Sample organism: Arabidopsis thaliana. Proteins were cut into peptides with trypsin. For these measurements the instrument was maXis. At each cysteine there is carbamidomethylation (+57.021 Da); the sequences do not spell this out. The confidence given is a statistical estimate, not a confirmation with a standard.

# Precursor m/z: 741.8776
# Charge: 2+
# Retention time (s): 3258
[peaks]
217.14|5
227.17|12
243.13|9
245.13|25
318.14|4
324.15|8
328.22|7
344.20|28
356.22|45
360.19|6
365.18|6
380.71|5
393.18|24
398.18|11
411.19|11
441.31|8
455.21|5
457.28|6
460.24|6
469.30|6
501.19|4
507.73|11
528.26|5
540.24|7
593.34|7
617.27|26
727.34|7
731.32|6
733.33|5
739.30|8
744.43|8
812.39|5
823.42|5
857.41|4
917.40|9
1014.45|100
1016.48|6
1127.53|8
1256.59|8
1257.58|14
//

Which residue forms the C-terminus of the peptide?
K = lysine.

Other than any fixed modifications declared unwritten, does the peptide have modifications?
No, none to report.

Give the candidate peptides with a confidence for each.
IIELPWNPDEEK
Probability correct: 99%

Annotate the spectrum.
b2 at 227.17, int. IE at 243.13, a3 at 328.22, b3 at 356.22, int. PWN at 398.18, a4 at 441.31, b4 at 469.30, y8 2+ at 507.73, y5 at 617.27, y6 at 731.32, int. PWNPDE at 739.30, y7 at 917.40, y8 at 1014.45, y9 at 1127.53, y10 at 1256.59

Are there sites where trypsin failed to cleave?
Zero missed sites.

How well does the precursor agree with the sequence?
The calculated m/z is 741.8774, so the error is +0.3 ppm.

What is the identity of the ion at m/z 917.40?
It is y7 at m/z 917.40: the last 7 residues (WNPDEEK), charge 1+.

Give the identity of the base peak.
mz=1014.45; ion=y8; description=the last 8 residues (PWNPDEEK), charge 1+